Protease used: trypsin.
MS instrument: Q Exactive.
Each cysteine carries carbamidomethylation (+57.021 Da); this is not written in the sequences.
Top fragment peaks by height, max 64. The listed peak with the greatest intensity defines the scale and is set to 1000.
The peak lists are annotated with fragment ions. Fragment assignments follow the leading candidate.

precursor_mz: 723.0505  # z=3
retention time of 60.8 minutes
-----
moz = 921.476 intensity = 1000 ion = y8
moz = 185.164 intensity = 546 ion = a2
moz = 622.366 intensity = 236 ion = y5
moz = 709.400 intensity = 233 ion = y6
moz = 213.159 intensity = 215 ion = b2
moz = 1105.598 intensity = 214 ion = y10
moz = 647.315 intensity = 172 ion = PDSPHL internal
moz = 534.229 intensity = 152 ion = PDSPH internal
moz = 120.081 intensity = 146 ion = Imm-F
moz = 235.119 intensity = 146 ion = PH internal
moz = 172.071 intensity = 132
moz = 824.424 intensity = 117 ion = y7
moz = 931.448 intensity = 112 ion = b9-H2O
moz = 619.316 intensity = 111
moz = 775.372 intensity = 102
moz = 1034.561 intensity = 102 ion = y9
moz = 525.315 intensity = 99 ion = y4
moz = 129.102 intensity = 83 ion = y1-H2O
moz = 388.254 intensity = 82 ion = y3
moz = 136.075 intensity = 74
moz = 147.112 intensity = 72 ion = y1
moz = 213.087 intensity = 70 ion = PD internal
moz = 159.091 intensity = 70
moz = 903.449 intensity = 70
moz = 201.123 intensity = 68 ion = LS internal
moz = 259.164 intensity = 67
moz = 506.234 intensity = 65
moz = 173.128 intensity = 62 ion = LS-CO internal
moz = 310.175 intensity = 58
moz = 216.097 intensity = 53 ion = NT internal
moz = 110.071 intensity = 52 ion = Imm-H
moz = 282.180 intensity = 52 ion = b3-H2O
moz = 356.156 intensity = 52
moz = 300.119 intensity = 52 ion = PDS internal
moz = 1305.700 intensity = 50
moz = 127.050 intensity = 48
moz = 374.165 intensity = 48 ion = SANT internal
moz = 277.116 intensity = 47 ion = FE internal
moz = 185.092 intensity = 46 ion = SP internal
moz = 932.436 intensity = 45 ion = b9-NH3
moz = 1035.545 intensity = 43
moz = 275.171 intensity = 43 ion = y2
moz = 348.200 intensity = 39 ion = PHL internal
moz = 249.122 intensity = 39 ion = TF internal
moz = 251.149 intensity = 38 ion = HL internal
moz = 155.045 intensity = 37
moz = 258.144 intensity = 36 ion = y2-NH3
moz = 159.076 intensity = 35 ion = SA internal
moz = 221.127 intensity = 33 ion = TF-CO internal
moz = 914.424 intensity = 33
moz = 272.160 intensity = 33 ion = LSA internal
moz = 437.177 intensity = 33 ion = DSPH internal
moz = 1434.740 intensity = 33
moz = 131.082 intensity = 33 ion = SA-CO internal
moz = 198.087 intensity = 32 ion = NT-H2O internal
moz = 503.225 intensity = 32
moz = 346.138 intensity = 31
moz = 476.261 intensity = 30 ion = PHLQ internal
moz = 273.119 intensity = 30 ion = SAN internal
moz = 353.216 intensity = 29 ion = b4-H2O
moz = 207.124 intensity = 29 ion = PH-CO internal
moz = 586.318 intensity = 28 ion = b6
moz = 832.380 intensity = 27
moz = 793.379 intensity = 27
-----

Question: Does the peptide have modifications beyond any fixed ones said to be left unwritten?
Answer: No, none to report.

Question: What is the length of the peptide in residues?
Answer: Residues: 20.

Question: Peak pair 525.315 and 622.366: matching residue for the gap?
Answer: Delta = 97.051; match: proline (P) (residue mass 97.053).

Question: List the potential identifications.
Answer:
1. VLSANTFESIALPDSPHLQK (0.99)